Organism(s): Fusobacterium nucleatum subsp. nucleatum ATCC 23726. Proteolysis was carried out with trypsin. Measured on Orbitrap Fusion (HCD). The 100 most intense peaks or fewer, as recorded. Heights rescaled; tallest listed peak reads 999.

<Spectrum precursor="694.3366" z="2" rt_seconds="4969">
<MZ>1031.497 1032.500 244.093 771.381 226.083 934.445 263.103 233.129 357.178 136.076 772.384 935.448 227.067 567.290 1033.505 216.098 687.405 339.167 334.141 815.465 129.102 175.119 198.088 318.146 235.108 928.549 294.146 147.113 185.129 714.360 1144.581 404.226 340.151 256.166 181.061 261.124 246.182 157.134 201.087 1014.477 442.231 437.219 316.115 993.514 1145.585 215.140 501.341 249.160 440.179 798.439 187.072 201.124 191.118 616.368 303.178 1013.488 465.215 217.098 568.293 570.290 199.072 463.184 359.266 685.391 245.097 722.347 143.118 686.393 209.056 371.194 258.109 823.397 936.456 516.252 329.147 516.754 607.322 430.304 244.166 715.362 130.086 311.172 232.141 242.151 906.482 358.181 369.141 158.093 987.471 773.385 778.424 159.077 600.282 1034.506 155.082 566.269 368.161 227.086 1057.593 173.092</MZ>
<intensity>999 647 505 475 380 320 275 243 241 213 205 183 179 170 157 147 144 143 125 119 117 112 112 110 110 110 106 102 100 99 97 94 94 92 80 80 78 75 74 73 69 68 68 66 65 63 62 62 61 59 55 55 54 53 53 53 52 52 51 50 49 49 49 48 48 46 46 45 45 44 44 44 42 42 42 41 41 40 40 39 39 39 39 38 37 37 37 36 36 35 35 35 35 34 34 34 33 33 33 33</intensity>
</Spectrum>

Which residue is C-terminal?
Residue: arginine (R).

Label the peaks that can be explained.
136.076  immonium Y
155.082  TA-H2O internal
158.093  y1-NH3
173.092  TA internal
175.119  y1
216.098  a2
226.083  b2-H2O
227.067  b2-NH3
227.086  b2-H2O+i
232.141  y2
233.129  PY-CO internal
244.093  b2
245.097  b2+i
261.124  PY internal
303.178  y3
318.146  PYG internal
339.167  b3-H2O
340.151  b3-NH3
357.178  b3
358.181  b3+i
368.161  YGF internal
404.226  y4
465.215  PYGF internal
516.252  y9^2
516.754  y9^2+i
567.290  y5
568.293  y5+i
714.360  y6
715.362  y6+i
771.381  y7
772.384  y7+i
773.385  y7+2i
934.445  y8
935.448  y8+i
936.456  y8+2i
1013.488  y9-H2O
1014.477  y9-NH3
1031.497  y9
1032.500  y9+i
1033.505  y9+2i
1034.506  y9+3i
1144.581  y10
1145.585  y10+i

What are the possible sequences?
QDLPYGFYTAGR, 0.99

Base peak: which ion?
m/z 1031.497 is identified as y9, representing the last 9 residues (PYGFYTAGR), charge 1+.

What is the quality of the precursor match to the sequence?
The theoretical m/z is 694.3357, which gives an error of +1.3 ppm.

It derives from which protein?
Autotransporter beta-domain protein (HMPREF0397_2106, D5RFX1), residues 193 to 204.